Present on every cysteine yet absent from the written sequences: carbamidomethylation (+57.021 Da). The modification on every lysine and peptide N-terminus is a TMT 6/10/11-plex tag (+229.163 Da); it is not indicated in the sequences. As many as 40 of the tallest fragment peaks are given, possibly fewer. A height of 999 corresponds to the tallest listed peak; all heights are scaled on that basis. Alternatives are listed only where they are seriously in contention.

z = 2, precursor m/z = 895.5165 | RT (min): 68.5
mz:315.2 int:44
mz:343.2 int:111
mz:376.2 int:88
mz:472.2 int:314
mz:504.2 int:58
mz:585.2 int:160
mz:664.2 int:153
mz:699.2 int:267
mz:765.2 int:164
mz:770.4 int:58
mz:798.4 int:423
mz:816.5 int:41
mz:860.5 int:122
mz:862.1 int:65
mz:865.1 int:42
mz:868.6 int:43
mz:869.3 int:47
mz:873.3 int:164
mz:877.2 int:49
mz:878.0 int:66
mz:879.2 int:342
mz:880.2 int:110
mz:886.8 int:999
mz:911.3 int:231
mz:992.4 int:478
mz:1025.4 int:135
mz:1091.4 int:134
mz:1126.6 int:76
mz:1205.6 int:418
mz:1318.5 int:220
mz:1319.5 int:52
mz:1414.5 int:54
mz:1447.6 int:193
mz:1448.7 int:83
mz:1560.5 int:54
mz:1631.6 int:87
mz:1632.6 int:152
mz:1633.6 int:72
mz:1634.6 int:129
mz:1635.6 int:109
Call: IEINVLNTCQK (0.99)
Modifications: only the fixed ones; Calculated monoisotopic mass: 1789.0174 Da; Mass error: +0.6 ppm; Bond coverage: 10 of 10; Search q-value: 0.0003; Protein: MAP7 domain-containing protein 2 (Map7d2, A2AG50); Residues: 636-646; Organism: Mus musculus; Residues the ladder does not order: none
Labelled peaks: y_1 (376.2); y_2 (504.2); y_3 (664.2); y_4 (765.2); y_5 (879.2); y_6 (992.4); y_7 (1091.4); y_8 (1205.6); y_9 (1318.5); y_10 (1447.6); b_1 (343.2); b_2 (472.2); b_3 (585.2); b_4 (699.2); b_5 (798.4); b_6 (911.3); b_7 (1025.4); b_8 (1126.6); b_10 (1414.5); y_5-NH3 (862.1); a_1 (315.2); a_5 (770.4); parent-H2O++ (886.8); y_5 13C (880.2); y_9 13C (1319.5); y_10 13C (1448.7)

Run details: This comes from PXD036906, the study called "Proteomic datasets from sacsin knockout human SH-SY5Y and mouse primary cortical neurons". Sample from Mus musculus. Proteolytic enzyme: trypsin. The fragments were produced by CID. Fragment masses are of low resolution, good to about 0.5 m/z.